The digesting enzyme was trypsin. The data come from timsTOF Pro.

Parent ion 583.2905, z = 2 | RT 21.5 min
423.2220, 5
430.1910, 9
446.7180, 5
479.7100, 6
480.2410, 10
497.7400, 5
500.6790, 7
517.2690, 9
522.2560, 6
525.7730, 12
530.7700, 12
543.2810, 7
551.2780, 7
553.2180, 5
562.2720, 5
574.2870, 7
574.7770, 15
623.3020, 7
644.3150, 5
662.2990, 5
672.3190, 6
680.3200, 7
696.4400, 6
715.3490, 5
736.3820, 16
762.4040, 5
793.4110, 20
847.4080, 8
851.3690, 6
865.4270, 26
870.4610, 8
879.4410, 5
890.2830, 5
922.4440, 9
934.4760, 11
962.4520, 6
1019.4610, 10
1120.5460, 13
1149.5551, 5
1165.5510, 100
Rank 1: DK(+57.02)EIEAFEK (low); else (+57.02)-DKEIEAFEK (very low); else DKE(+57.02)IEAFEK (very low)
Localization is not certain.
Observed mass: 1164.566 Da
Interpreted peaks, taking the likeliest candidate:
ion	m/z
y3+	423.2220
b3+	430.1910
y8-NH3++	517.2690
y8++	525.7730
b4+	543.2810
precursor-H2O++	574.2870
precursor-NH3++	574.7770
y5+	623.3020
b5+	672.3190
y6+	736.3820
y7-H2O+	847.4080
y7+	865.4270
b8+	1019.4610